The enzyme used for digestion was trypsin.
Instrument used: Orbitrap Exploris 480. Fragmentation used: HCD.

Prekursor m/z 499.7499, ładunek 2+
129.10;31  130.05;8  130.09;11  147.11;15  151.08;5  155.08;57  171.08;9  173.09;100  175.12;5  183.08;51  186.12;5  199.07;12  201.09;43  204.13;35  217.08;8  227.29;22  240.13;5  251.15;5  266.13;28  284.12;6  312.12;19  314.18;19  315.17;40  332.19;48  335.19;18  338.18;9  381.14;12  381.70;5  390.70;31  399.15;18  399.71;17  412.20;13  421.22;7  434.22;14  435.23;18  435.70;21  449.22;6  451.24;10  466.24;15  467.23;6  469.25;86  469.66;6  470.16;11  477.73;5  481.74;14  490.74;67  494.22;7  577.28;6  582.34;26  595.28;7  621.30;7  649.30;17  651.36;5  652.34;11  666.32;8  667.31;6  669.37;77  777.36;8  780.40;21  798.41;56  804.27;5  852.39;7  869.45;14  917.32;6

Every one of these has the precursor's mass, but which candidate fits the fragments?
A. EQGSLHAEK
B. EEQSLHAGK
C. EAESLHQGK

Answer: C (EAESLHQGK). Per candidate, the matched b and y ions number 4 for A, 5 for B and 13 for C.

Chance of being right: 99%
Labelled peaks:
129.10  y1-H2O
130.09  y1-NH3
147.11  y1
173.09  a2
183.08  b2-H2O
186.12  y2-H2O
199.07  int ES-H2O
201.09  b2
204.13  y2
217.08  int ES
251.15  int LH
266.13  int HQ
312.12  b3-H2O
314.18  y3-H2O
315.17  y3-NH3
332.19  y3
335.19  y6 2+
338.18  int SLH
390.70  y7-H2O 2+
399.15  b4-H2O
399.71  y7 2+
435.23  y8 2+
451.24  y4-H2O
466.24  int SLHQ
467.23  int ESLH
469.25  y4
490.74  precursor-H2O 2+
582.34  y5
649.30  b6-H2O
651.36  y6-H2O
652.34  y6-NH3
669.37  y6
777.36  b7-H2O
780.40  y7-H2O
798.41  y7
852.39  b8
869.45  y8